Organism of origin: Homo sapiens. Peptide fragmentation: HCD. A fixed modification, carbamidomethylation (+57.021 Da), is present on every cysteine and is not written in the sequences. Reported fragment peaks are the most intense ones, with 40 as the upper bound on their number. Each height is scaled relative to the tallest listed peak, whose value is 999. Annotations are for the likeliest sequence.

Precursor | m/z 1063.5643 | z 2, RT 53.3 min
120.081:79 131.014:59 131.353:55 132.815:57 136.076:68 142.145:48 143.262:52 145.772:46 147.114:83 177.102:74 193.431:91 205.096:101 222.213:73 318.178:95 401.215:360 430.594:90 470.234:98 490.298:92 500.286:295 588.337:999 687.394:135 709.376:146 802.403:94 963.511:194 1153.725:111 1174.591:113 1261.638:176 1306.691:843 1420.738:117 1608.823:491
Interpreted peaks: 120.081: imm. F | 147.114: y1 | 177.102: a2 | 205.096: b2 | 318.178: b3 | 401.215: b4-H2O | 500.286: b5-H2O | 588.337: y5 | 687.394: y6 | 802.403: b8-H2O | 963.511: y8 | 1306.691: y11 | 1420.738: y12 | 1608.823: y14
Sequence: GFLTVSTNPFVFEVPSKEK
Confidence: almost certain, 99%
Mods: none | Formula: C100H152N22O29 | Share of listed intensity explained: 74% | Organism: Homo sapiens | Precursor neutral mass: 2125.114 Da | Residues whose order the peaks leave open: G1-F2, T4-V5, S6-T7, P9-V11, F12-E13, P15-E18